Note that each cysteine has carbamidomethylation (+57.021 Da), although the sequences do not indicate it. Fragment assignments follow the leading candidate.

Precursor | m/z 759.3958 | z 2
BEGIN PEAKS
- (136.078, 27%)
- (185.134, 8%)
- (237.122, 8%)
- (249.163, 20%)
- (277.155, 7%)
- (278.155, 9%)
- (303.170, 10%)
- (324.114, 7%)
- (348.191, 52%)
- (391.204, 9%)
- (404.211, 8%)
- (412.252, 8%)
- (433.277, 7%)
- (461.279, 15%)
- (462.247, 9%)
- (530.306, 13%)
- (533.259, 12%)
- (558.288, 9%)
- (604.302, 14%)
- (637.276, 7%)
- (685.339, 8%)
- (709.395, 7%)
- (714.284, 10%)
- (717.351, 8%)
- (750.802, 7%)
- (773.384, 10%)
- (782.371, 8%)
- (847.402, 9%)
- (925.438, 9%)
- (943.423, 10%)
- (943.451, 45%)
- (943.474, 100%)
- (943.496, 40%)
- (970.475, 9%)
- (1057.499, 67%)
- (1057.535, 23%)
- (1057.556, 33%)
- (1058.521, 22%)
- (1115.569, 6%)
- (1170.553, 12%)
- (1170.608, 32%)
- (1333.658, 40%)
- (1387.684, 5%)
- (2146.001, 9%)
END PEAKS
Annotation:
  136.078 imm Y
  249.163 internal YI-CO
  277.155 internal YI
  348.191 b3
  404.211 y3
  461.279 b4
  533.259 y4
  558.288 b5-NH3
  604.302 y5
  943.474 y8
  1057.499 y9
  1170.608 y10
  1333.658 y11
  1387.684 y12-NH3
Best candidate: LAYINPELAEQEK (confidence 99%)
PTMs: none
Chemical formula: C68H108N16O23
Theoretical neutral mass: 1516.7773 Da
Precursor error: -0.2 ppm
Bond coverage: 7 of 12
From protein: Stress-induced-phosphoprotein 1 (D915_000410, A0A4E0RIN7)
Organism: Fasciola hepatica

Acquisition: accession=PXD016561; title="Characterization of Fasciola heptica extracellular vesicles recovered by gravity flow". Material from Fasciola hepatica was analysed. Sample details: material: extracellular vesicles from excretory-secretory products; time: adult stage, 5 h culture; extract: gravity flow dialysis isolation. Protein digestion was performed with trypsin.